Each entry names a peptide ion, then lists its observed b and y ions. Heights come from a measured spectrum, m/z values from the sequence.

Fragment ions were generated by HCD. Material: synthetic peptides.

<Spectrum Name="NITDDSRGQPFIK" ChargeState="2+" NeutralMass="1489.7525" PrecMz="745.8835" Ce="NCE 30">
<mz_values>147.113 228.134 260.197 329.182 466.769 494.228 504.318 542.755 616.289 688.862 987.449 1162.585 1231.570 1263.633 1344.654</mz_values>
<intensity_values>0.53 0.18 0.41 0.24 0.12 0.24 0.59 0.24 0.47 0.18 1.00 0.18 0.53 0.53 0.35</intensity_values>
<assignment>"y1" "b2" "y2" "b3" "y8^2" "b9^2" "y4" "b10^2" "b11^2" "y12^2" "b9" "y10" "b11" "y11" "b12"</assignment>
</Spectrum>

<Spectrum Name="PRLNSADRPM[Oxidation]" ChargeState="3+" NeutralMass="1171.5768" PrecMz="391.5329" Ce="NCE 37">
<mz_values>166.053 241.148 254.161 263.106 367.245 419.207 481.288 534.234 568.320 605.271 692.303 754.384</mz_values>
<intensity_values>0.13 0.11 1.00 0.38 0.18 0.19 0.70 0.75 0.27 0.20 0.05 0.08</intensity_values>
<assignment>"y1" "b4^2" "b2" "y2" "b3" "y3" "b4" "y4" "b5" "y5" "y6" "b7"</assignment>
</Spectrum>

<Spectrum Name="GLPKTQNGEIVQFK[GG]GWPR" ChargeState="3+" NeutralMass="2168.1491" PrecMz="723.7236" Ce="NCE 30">
<mz_values>171.113 175.119 272.172 379.209 452.743 458.251 463.241 515.273 516.772 519.783 566.307 569.317 625.367 633.346 757.410 887.455 904.479 925.474 951.503 1000.029 1032.537 1038.558 1056.571 1131.606 1137.626 1244.690 1265.685 1430.754</mz_values>
<intensity_values>0.15 0.16 0.63 0.06 0.13 0.16 0.12 0.69 0.08 0.04 0.05 0.10 0.04 0.05 0.48 0.11 0.87 0.58 0.07 0.27 1.00 0.30 0.08 0.57 0.10 0.10 0.07 0.05</intensity_values>
<assignment>"b2" "y1" "y2" "y5^2" "y6^2" "y3" "b9^2" "y4" "y7^2" "b10^2" "y8^2" "b11^2" "b6" "b12^2" "y5" "y14^2" "y6" "b9" "y15^2" "y16^2" "y7" "b10" "y17^2" "y8" "b11" "y9" "b12" "y11"</assignment>
</Spectrum>

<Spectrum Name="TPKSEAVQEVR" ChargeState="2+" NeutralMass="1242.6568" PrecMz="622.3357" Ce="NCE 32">
<mz_values>175.119 199.108 274.187 327.203 403.230 414.235 523.285 531.289 543.277 571.812 614.314 630.357 701.394 713.383 830.437 917.469 970.484 1045.564 1142.616</mz_values>
<intensity_values>0.09 0.10 0.16 0.09 0.03 0.05 0.45 0.12 0.02 0.42 0.03 0.11 0.23 0.02 0.26 1.00 0.04 0.35 0.03</intensity_values>
<assignment>"y1" "b2" "y2" "b3" "y3" "b4" "y9^2" "y4" "b5" "y10^2" "b6" "y5" "y6" "b7" "y7" "y8" "b9" "y9" "y10"</assignment>
</Spectrum>

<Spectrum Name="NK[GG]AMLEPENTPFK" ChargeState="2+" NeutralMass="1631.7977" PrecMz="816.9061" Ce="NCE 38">
<mz_values>147.113 294.181 357.188 391.234 428.225 492.282 559.266 606.325 672.350 735.367 832.420 961.463 1074.547 1205.587 1276.624</mz_values>
<intensity_values>0.15 0.11 0.36 0.66 0.29 0.16 0.08 0.14 0.08 0.10 1.00 0.14 0.29 0.24 0.34</intensity_values>
<assignment>"y1" "y2" "b2" "y3" "b3" "y4" "b4" "y5" "b5" "y6" "y7" "y8" "y9" "y10" "y11"</assignment>
</Spectrum>

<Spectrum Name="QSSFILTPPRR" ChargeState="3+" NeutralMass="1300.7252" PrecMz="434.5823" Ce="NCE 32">
<mz_values>175.119 214.640 216.098 263.166 313.690 331.220 370.232 426.774 428.273 450.198 500.309 525.326 543.825 564.314 587.341 626.373 739.457 852.541</mz_values>
<intensity_values>0.47 0.03 0.06 0.89 0.45 0.02 0.84 1.00 0.19 0.01 0.34 0.65 0.50 0.02 0.27 0.25 0.14 0.02</intensity_values>
<assignment>"y1" "y3^2" "b2" "y4^2" "y5^2" "y2" "y6^2" "y7^2" "y3" "b4" "y8^2" "y4" "y9^2" "b10^2" "y10^2" "y5" "y6" "y7"</assignment>
</Spectrum>

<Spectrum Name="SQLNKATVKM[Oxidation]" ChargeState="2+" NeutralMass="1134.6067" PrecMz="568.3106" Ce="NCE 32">
<mz_values>166.053 216.098 294.148 329.182 393.217 404.223 443.225 460.765 494.264 524.795 565.301 571.320 693.396 743.405 807.439 842.473 920.523 970.568</mz_values>
<intensity_values>0.62 1.00 0.53 0.14 0.10 0.05 0.06 0.12 0.13 0.08 0.23 0.06 0.16 0.24 0.41 0.30 0.43 0.08</intensity_values>
<assignment>"y1" "b2" "y2" "b3" "y3" "y7^2" "b4" "y8^2" "y4" "y9^2" "y5" "b5" "y6" "b7" "y7" "b8" "y8" "b9"</assignment>
</Spectrum>

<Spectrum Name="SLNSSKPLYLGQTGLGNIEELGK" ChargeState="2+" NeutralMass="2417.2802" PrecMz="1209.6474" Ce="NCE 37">
<mz_values>147.113 201.123 204.134 315.166 317.218 402.198 446.261 489.230 575.304 688.388 714.378 802.430 859.452 972.536 990.525 1029.557 1103.609 1130.605 1160.631 1315.685 1801.969</mz_values>
<intensity_values>0.24 0.83 1.00 0.58 0.74 0.36 0.47 0.16 0.51 0.25 0.13 0.15 0.48 0.18 0.19 0.27 0.13 0.19 0.14 0.21 0.26</intensity_values>
<assignment>"y1" "b2" "y2" "b3" "y3" "b4" "y4" "b5" "y5" "y6" "b7" "y7" "y8" "y9" "b9" "y10" "b10" "y11" "b11" "y13" "y17"</assignment>
</Spectrum>

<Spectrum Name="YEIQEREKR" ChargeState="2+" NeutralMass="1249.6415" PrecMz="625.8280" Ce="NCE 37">
<mz_values>175.119 293.113 294.682 303.214 406.197 423.233 432.257 479.775 544.296 588.358 819.400 948.442 1076.537</mz_values>
<intensity_values>1.00 0.63 0.15 0.84 0.14 0.05 0.11 0.55 0.08 0.04 0.13 0.29 0.47</intensity_values>
<assignment>"y1" "b2" "y4^2" "y2" "b3" "y6^2" "y3" "y7^2" "y8^2" "y4" "b6" "b7" "b8"</assignment>
</Spectrum>

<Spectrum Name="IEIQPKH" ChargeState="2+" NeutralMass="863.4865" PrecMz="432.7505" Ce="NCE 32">
<mz_values>156.077 243.134 284.172 311.687 356.218 376.208 381.224 484.277 509.283 622.367 751.410</mz_values>
<intensity_values>0.80 0.58 0.10 0.07 0.05 0.02 1.00 0.01 0.06 0.25 0.27</intensity_values>
<assignment>"y1" "b2" "y2" "y5^2" "b3" "y6^2" "y3" "b4" "y4" "y5" "y6"</assignment>
</Spectrum>

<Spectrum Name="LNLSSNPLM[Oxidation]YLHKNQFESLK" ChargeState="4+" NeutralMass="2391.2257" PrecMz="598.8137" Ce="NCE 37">
<mz_values>147.113 228.134 260.197 341.218 347.229 428.250 476.271 497.272 515.282 565.801 588.643 622.343 623.340 629.325 703.875 726.378 749.381 751.398 777.393 833.935 865.441 882.461 939.483 982.999 986.498 993.536 1026.515 1130.595 1243.679 1406.743</mz_values>
<intensity_values>0.38 1.00 0.16 0.09 0.27 0.03 0.11 0.09 0.03 0.25 0.20 0.07 0.15 0.15 0.13 0.02 0.03 0.07 0.37 0.11 0.29 0.43 0.06 0.04 0.04 0.27 0.10 0.29 0.08 0.08</intensity_values>
<assignment>"y1" "b2" "y2" "b3" "y3" "b4" "y4" "y8^2" "b5" "y9^2" "y14^3" "y10^2" "y5" "b6" "y11^2" "b7" "b19^3" "y6" "y12^2" "y13^2" "y7" "y14^2" "y15^2" "y16^2" "b9" "y8" "y17^2" "y9" "y10" "y11"</assignment>
</Spectrum>